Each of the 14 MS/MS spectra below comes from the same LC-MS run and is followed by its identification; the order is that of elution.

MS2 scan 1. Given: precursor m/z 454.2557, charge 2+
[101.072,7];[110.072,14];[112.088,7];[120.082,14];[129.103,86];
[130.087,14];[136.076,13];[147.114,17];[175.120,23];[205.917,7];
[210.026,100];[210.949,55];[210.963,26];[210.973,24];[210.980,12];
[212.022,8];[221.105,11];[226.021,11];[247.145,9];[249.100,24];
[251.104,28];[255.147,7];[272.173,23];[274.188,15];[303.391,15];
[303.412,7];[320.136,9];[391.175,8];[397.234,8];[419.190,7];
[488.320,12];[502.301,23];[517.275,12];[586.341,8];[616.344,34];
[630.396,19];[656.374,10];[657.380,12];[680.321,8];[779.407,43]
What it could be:
- KYVNEVR (prob. 0.99)
PTMs: none
Theoretical neutral mass: 906.4923 Da
Intensity explained: 19%
Protein's organism: Drosophila melanogaster
Precursor neutral mass: 906.497 Da
Explained peaks:
m/z 779.407: y6
m/z 616.344: y5
m/z 175.120: y1
m/z 274.188: y2
m/z 136.076: Y immonium
m/z 517.275: y4
m/z 112.088: R-NH3 immonium

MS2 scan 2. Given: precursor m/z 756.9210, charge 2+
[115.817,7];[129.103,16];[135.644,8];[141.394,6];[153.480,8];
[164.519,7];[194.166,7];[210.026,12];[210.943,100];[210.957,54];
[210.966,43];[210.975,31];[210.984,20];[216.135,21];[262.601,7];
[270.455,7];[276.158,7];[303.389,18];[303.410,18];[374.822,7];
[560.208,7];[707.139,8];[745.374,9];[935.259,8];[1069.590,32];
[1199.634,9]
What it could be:
- SKVEPVKATPAEEK (prob. 0.90)
PTMs: none
Theoretical neutral mass: 1511.8195 Da
Intensity explained: 18%
Protein's organism: Drosophila melanogaster
Precursor neutral mass: 1511.827 Da
Explained peaks:
m/z 1069.590: y10
m/z 216.135: b2
m/z 129.103: y1-H2O
m/z 745.374: y7
m/z 276.158: y2

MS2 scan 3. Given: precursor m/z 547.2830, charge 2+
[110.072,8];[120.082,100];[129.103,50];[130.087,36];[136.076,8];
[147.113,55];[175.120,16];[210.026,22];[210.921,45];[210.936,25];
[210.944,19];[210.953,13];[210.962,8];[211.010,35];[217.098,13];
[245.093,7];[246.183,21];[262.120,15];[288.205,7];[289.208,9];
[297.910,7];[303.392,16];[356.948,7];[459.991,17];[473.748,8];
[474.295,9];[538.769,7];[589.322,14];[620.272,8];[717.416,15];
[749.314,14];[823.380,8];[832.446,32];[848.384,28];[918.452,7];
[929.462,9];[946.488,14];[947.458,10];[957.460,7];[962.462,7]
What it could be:
- FNDKDEVVK (prob. 0.99)
PTMs: none
Theoretical neutral mass: 1092.5451 Da
Intensity explained: 60%
Protein's organism: Drosophila melanogaster
Precursor neutral mass: 1092.551 Da
Explained peaks:
m/z 120.082: F immonium
m/z 147.113: y1
m/z 129.103: y1-H2O
m/z 130.087: y1-NH3
m/z 832.446: y7
m/z 848.384: b7
m/z 246.183: y2
m/z 262.120: b2
m/z 717.416: y6
m/z 946.488: y8
m/z 749.314: b6
m/z 589.322: y5
m/z 947.458: b8
m/z 474.295: y4
m/z 929.462: y8-NH3
m/z 620.272: b5
m/z 473.748: y8++
m/z 245.093: b2-NH3
m/z 538.769: prec-NH3++

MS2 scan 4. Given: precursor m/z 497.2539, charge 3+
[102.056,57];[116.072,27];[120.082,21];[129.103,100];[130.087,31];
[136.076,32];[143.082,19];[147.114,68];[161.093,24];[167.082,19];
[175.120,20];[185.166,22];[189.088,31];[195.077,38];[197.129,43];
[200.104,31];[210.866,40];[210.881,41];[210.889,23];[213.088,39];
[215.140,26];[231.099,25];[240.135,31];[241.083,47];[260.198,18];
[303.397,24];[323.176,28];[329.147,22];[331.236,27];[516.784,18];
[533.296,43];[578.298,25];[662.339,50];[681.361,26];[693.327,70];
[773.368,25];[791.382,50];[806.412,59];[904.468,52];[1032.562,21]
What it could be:
- EEAQKLEESDALK (prob. 0.99)
PTMs: none
Theoretical neutral mass: 1488.7308 Da
Intensity explained: 48%
Precursor neutral mass: 1488.740 Da
Explained peaks:
m/z 129.103: y1-H2O
m/z 147.114: y1
m/z 102.056: a1
m/z 904.468: y8
m/z 662.339: y6
m/z 791.382: y7
m/z 241.083: b2-H2O
m/z 533.296: y5
m/z 130.087: y1-NH3
m/z 331.236: y3
m/z 681.361: b6-H2O
m/z 773.368: y7-H2O
m/z 231.099: a2
m/z 329.147: internal-EAQ
m/z 1032.562: y9
m/z 516.784: y9++
m/z 260.198: y2

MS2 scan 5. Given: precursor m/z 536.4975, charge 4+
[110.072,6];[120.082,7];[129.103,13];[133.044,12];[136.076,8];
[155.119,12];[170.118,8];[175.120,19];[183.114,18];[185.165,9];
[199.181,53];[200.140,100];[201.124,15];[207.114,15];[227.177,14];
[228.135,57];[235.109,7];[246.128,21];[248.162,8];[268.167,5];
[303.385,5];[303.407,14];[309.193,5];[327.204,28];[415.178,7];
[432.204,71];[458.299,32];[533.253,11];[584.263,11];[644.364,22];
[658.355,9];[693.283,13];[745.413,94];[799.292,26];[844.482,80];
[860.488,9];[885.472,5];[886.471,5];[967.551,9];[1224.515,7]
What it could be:
- LISFYKHESC[Carbamidomethyl]GQC[Carbamidomethyl]TPC[Carbamidomethyl]R (prob. 0.90)
PTMs: carbamidomethylation on C10, carbamidomethylation on C13 and carbamidomethylation on C16
Theoretical neutral mass: 2141.9445 Da
Intensity explained: 25%
Protein's organism: Drosophila melanogaster
Precursor neutral mass: 2141.961 Da
Explained peaks:
m/z 432.204: y3
m/z 199.181: a2
m/z 175.120: y1
m/z 227.177: b2
m/z 693.283: y5
m/z 133.044: C(cam) immonium
m/z 533.253: y4
m/z 136.076: Y immonium
m/z 415.178: y3-NH3
m/z 120.082: F immonium
m/z 110.072: H immonium

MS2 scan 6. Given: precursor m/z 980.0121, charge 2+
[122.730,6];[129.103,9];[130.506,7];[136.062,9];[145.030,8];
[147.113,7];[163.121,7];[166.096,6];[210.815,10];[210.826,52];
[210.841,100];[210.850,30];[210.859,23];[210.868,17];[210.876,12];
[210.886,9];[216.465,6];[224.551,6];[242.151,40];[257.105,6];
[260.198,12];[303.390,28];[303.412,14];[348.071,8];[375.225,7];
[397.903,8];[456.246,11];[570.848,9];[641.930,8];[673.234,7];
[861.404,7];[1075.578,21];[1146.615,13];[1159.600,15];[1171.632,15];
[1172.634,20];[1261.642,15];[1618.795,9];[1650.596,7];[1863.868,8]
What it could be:
- IQVDLEDAGSKQTAQDLK (prob. 0.99)
PTMs: none
Theoretical neutral mass: 1957.9956 Da
Intensity explained: 23%
Protein's organism: Drosophila melanogaster
Precursor neutral mass: 1958.010 Da
Explained peaks:
m/z 242.151: b2
m/z 1075.578: y10
m/z 1261.642: y12
m/z 1146.615: y11
m/z 260.198: y2
m/z 456.246: b4
m/z 129.103: y1-H2O
m/z 1618.795: y15
m/z 147.113: y1
m/z 375.225: y3

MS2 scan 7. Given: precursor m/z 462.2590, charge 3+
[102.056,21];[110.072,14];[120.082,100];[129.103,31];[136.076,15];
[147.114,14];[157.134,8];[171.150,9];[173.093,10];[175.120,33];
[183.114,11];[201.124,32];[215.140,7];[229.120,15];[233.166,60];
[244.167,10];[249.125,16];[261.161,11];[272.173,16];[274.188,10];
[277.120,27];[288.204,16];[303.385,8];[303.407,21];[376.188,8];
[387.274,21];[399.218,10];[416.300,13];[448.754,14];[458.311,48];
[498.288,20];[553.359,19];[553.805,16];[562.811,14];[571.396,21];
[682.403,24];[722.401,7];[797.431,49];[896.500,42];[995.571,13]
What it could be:
- LFEVVDEHKLR (prob. 0.99)
PTMs: none
Theoretical neutral mass: 1383.7510 Da
Intensity explained: 69%
Precursor neutral mass: 1383.755 Da
Explained peaks:
m/z 120.082: F immonium
m/z 233.166: a2
m/z 797.431: y6
m/z 896.500: y7
m/z 175.120: y1
m/z 201.124: internal-EV-CO
m/z 277.120: internal-FE
m/z 682.403: y5
m/z 102.056: E immonium
m/z 498.288: y8++
m/z 553.359: y4
m/z 249.125: internal-FE-CO
m/z 288.204: y2
m/z 553.805: y9-H2O++
m/z 229.120: internal-EV
m/z 448.754: y7++
m/z 562.811: y9++
m/z 110.072: H immonium
m/z 416.300: y3
m/z 995.571: y8
m/z 261.161: b2
m/z 399.218: y6++
m/z 376.188: internal-FEV

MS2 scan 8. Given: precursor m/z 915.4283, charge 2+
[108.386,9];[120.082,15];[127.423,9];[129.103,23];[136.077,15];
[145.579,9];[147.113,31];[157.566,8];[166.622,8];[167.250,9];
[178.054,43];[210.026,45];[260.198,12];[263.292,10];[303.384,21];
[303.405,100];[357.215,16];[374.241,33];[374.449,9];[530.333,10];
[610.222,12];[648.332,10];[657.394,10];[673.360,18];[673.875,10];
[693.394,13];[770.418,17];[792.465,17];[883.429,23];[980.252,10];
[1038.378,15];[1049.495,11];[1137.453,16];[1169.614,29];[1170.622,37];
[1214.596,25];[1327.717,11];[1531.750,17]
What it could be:
- M[Oxidation]PERDYDDVYGVNLK (prob. 0.90)
PTMs: oxidation on M1
Theoretical neutral mass: 1828.8302 Da
Intensity explained: 31%
Precursor neutral mass: 1828.842 Da
Explained peaks:
m/z 374.241: y3
m/z 147.113: y1
m/z 129.103: y1-H2O
m/z 883.429: prec-CH4SO++
m/z 792.465: y7
m/z 357.215: y3-NH3
m/z 1137.453: b9
m/z 1038.378: b8
m/z 136.077: Y immonium
m/z 693.394: y6
m/z 260.198: y2
m/z 530.333: y5

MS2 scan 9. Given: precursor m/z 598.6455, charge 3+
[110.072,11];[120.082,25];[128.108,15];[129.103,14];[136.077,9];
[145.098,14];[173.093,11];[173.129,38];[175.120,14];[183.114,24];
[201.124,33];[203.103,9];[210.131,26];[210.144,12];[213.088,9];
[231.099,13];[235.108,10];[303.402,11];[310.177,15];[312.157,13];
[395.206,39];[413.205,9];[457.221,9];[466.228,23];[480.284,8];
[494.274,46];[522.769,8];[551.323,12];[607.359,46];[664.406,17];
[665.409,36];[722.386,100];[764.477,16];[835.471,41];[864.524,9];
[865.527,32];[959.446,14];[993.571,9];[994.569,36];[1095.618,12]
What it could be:
- ATFHKDC[Carbamidomethyl]VIDLVGYR (prob. 0.90)
PTMs: carbamidomethylation on C7
Theoretical neutral mass: 1792.8930 Da
Intensity explained: 45%
Protein's organism: Drosophila melanogaster
Precursor neutral mass: 1792.915 Da
Explained peaks:
m/z 722.386: y6
m/z 607.359: y5
m/z 494.274: y4
m/z 835.471: y7
m/z 395.206: y3
m/z 120.082: F immonium
m/z 959.446: b8
m/z 175.120: y1
m/z 145.098: a2
m/z 173.093: b2
m/z 110.072: H immonium
m/z 136.077: Y immonium
m/z 457.221: b4
Probable co-eluting peptide: VTETVLAAVYK [z=2] - b2 201.124, y2 310.177, y4 480.284, y5 551.323, y6 664.406, y8 864.524, y9 993.571

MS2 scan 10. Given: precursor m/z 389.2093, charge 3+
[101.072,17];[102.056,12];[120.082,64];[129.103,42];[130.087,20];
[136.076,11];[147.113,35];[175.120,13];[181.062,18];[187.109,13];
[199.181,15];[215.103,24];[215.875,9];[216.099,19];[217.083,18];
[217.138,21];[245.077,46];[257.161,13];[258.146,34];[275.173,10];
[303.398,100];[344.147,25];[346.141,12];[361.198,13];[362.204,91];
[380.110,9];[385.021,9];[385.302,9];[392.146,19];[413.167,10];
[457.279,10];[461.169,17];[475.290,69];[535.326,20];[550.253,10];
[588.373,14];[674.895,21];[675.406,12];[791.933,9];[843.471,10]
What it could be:
- VDEFSLLSQK (prob. 0.99)
PTMs: none
Theoretical neutral mass: 1164.6027 Da
Intensity explained: 64%
Protein's organism: Drosophila melanogaster
Precursor neutral mass: 1164.606 Da
Explained peaks:
m/z 362.204: y3
m/z 475.290: y4
m/z 120.082: F immonium
m/z 245.077: internal-DE
m/z 129.103: y1-H2O
m/z 147.113: y1
m/z 258.146: y2-NH3
m/z 344.147: b3
m/z 215.103: b2
m/z 130.087: y1-NH3
m/z 216.099: internal-SQ
m/z 392.146: internal-DEF
m/z 217.083: internal-DE-CO
m/z 101.072: Q immonium
m/z 588.373: y5
m/z 257.161: y2-H2O
m/z 187.109: a2
m/z 675.406: y6
m/z 102.056: E immonium
m/z 275.173: y2
m/z 457.279: y4-H2O

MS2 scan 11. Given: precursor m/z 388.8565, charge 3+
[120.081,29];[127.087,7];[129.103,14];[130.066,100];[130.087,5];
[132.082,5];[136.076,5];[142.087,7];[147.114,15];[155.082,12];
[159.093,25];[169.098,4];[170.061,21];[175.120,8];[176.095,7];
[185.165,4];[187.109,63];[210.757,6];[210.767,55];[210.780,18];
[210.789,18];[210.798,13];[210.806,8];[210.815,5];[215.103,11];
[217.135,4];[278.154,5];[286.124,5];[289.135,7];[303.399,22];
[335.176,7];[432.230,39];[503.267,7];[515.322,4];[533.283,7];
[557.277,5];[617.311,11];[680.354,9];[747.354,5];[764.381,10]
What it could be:
- DVWFNAPGMK (prob. 0.99)
PTMs: none
Theoretical neutral mass: 1163.5434 Da
Intensity explained: 41%
Protein's organism: Drosophila melanogaster
Precursor neutral mass: 1163.548 Da
Explained peaks:
m/z 187.109: a2
m/z 432.230: y4
m/z 120.081: F immonium
m/z 159.093: W immonium
m/z 147.114: y1
m/z 129.103: y1-H2O
m/z 617.311: y6
m/z 215.103: b2
m/z 764.381: y7
m/z 335.176: y3
m/z 503.267: y5
m/z 130.087: y1-NH3
m/z 747.354: y7-NH3
m/z 286.124: internal-PGM
m/z 278.154: y2

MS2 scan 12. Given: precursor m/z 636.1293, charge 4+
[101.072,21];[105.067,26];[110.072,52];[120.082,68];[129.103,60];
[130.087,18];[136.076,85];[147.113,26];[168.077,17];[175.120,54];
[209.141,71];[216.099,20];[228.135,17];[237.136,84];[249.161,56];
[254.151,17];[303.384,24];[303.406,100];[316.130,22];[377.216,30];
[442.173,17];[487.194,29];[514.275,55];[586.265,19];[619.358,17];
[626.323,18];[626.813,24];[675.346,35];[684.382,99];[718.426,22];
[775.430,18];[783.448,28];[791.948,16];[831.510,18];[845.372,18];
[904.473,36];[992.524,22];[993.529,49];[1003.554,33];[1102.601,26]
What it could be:
- HVPTLAVLKPGVVQVVENDGKTLK (prob. 0.90)
PTMs: none
Theoretical neutral mass: 2540.4690 Da
Intensity explained: 36%
Protein's organism: Drosophila melanogaster
Precursor neutral mass: 2540.488 Da
Explained peaks:
m/z 237.136: b2
m/z 209.141: a2
m/z 129.103: y1-H2O
m/z 110.072: H immonium
m/z 904.473: y8
m/z 1003.554: y9
m/z 147.113: y1
m/z 1102.601: y10
m/z 718.426: b7
m/z 101.072: Q immonium
m/z 831.510: b8
m/z 130.087: y1-NH3
m/z 775.430: y7
m/z 619.358: b6
m/z 254.151: internal-PGV
m/z 791.948: y15++

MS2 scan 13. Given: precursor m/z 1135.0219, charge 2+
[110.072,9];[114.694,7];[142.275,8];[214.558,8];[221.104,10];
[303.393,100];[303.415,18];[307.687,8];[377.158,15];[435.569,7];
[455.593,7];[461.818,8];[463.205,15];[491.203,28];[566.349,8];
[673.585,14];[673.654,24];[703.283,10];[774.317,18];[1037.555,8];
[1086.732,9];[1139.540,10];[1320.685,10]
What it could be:
- [Gln->pyro-Glu]-QHQNPDAVEQAEYC[Carbamidomethyl]LNEIK (prob. 0.90)
PTMs: cyclisation to pyroglutamate on the N-terminus and carbamidomethylation on C14
Theoretical neutral mass: 2268.0117 Da
Intensity explained: 32%
Protein's organism: Drosophila melanogaster
Precursor neutral mass: 2268.029 Da
Explained peaks:
m/z 491.203: b4
m/z 774.317: b7
m/z 463.205: a4
m/z 377.158: b3
m/z 1139.540: y9
m/z 703.283: b6
m/z 221.104: a2
m/z 110.072: H immonium

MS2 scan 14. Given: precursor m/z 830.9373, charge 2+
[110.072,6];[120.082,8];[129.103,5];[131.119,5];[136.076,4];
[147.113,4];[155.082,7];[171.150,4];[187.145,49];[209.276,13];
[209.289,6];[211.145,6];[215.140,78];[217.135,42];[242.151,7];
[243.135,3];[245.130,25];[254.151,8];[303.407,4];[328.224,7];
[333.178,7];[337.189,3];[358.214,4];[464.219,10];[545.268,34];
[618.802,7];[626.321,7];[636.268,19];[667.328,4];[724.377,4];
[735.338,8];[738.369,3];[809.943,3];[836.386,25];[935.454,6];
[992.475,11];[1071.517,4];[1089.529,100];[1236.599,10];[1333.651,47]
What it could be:
- TLLPFPGVTVGDMGEK (prob. 0.99)
PTMs: none
Theoretical neutral mass: 1659.8542 Da
Intensity explained: 88%
Protein's organism: Drosophila melanogaster
Precursor neutral mass: 1659.860 Da
Explained peaks:
m/z 1089.529: y11
m/z 215.140: b2
m/z 187.145: a2
m/z 1333.651: y13
m/z 217.135: internal-PF-CO
m/z 545.268: y11++
m/z 245.130: internal-PF
m/z 836.386: y8
m/z 636.268: y6
m/z 992.475: y10
m/z 464.219: y4
m/z 1236.599: y12
m/z 254.151: internal-PGV
m/z 735.338: y7
m/z 120.082: F immonium
m/z 328.224: b3
m/z 618.802: y12++
m/z 333.178: y3
m/z 155.082: internal-PG
m/z 211.145: internal-LP
m/z 935.454: y9
m/z 129.103: y1-H2O
m/z 1071.517: y11-H2O
m/z 358.214: internal-LPF
m/z 147.113: y1
m/z 667.328: y13++

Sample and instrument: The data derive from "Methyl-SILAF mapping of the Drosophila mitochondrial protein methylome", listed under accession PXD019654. The sample was obtained from Drosophila melanogaster. The proteins were cleaved with trypsin. Which fragmentation method? HCD.